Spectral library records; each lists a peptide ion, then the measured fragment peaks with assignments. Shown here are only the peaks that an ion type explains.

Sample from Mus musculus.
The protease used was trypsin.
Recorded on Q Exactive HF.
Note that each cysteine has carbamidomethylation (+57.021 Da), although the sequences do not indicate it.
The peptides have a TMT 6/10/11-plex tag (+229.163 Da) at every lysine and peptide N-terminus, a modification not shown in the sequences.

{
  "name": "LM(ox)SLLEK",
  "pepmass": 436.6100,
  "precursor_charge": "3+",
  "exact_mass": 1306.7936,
  "mz": [230.17, 315.26, 343.25, 376.28, 426.29, 487.31, 490.29, 505.32, 513.32, 549.33, 559.31, 577.32, 618.40],
  "intensity": [100, 18, 58, 94, 16, 16, 34, 64, 23, 22, 14, 50, 26],
  "label": ["tag ion", "a1", "b1", "y1", "b2-64", "y2-18", "b2", "y2", "b3-64", "a3", "b3-18", "b3", "y3"]
}
Match confidence: 0.90

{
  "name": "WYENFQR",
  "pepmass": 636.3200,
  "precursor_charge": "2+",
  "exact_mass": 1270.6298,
  "mz": [101.07, 102.06, 112.09, 120.08, 136.08, 158.09, 159.09, 175.12, 230.17, 286.15, 293.11, 388.26, 407.15, 416.25, 547.26, 551.32, 564.29, 579.31, 680.36, 708.36, 794.41, 822.40, 856.40],
  "intensity": [7, 6, 9, 43, 17, 16, 5, 61, 100, 10, 8, 8, 6, 20, 5, 6, 13, 15, 6, 26, 6, 23, 9],
  "label": ["Q immonium", "E immonium", "R-17 immonium", "F immonium", "Y immonium", "y1-17", "W immonium", "y1", "tag ion", "y2-17", "internal YE", "a1", "internal YEN", "b1", "y4-17", "a2", "y4", "b2", "a3", "b3", "a4", "b4", "y6"]
}
Match confidence: 0.90

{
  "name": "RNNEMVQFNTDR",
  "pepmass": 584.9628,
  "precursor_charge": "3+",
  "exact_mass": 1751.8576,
  "mz": [101.07, 102.06, 104.05, 112.09, 120.08, 158.09, 175.12, 230.17, 273.12, 307.68, 372.20, 437.72, 483.29, 487.26, 488.21, 505.24, 551.29, 597.33, 652.31, 726.37, 743.40, 763.34, 780.36, 857.42, 874.44, 879.43],
  "intensity": [18, 18, 20, 15, 43, 21, 100, 79, 11, 15, 75, 36, 13, 19, 12, 15, 28, 29, 29, 42, 23, 18, 25, 17, 15, 15],
  "label": ["Q immonium", "E immonium", "M immonium", "R-17 immonium", "F immonium", "y1-17", "y1", "tag ion", "y2-17", "b3(2+)", "b4(2+)", "b5(2+)", "b2-17", "b6(2+)", "y4-17", "y4", "b7(2+)", "b3-17", "y5", "b4-17", "b4", "y6-17", "y6", "b5-17", "b5", "y7"]
}
Match confidence: 0.99

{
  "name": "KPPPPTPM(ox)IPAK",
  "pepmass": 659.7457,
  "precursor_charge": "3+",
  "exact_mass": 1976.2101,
  "mz": [195.11, 230.17, 245.10, 272.69, 294.22, 342.74, 358.18, 376.28, 391.27, 447.31, 490.27, 538.85, 544.37, 559.43, 587.43, 657.45, 684.48, 837.54, 901.53],
  "intensity": [7, 100, 29, 6, 11, 26, 5, 34, 9, 14, 7, 15, 96, 13, 47, 13, 5, 14, 5],
  "label": ["internal PP", "tag ion", "internal PM(ox)", "y3(2+)", "b1(2+)", "b2(2+)", "internal PM(ox)I", "y1", "b3(2+)", "y2", "internal PPPPT", "b6(2+)", "y3", "a1", "b1", "y4", "b2", "y6-64", "y6"]
}
Match confidence: 0.99

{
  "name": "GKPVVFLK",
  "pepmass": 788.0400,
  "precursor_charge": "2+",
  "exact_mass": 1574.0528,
  "mz": [197.13, 230.17, 287.19, 296.20, 376.28, 420.79, 443.27, 470.32, 489.36, 543.86, 616.46, 636.43, 644.45, 644.94, 735.50, 741.50, 812.58, 840.57, 911.65, 931.62, 939.64, 1058.71, 1086.71, 1199.79],
  "intensity": [5, 100, 6, 5, 33, 3, 3, 6, 12, 5, 33, 20, 41, 3, 11, 4, 14, 20, 9, 31, 19, 4, 14, 6],
  "label": ["internal PV", "tag ion", "b1", "internal PVV", "y1", "b4(2+)", "internal PVVF", "b5(2+)", "y2", "b6(2+)", "a2", "y3", "b2", "y7(2+)", "y4", "b3", "a4", "b4", "a5", "y6", "b5", "a6", "b6", "b7"]
}
Match confidence: 0.99

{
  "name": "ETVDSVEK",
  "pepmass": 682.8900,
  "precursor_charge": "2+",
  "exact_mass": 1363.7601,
  "mz": [230.17, 331.22, 359.21, 376.28, 432.27, 460.26, 487.31, 505.32, 531.33, 559.33, 604.39, 673.88, 674.36, 691.42, 733.39, 743.38, 761.39, 806.45, 832.46, 842.45, 860.46, 905.51, 989.50, 1006.56],
  "intensity": [100, 23, 35, 39, 9, 28, 5, 22, 9, 12, 9, 5, 58, 40, 4, 7, 26, 16, 8, 5, 12, 6, 11, 10],
  "label": ["tag ion", "a1", "b1", "y1", "a2", "b2", "y2-18", "y2", "a3", "b3", "y3", "prec-18(2+)", "b4", "y4", "a5", "b5-18", "b5", "y5", "a6", "b6-18", "b6", "y6", "b7", "y7"]
}
Match confidence: 0.99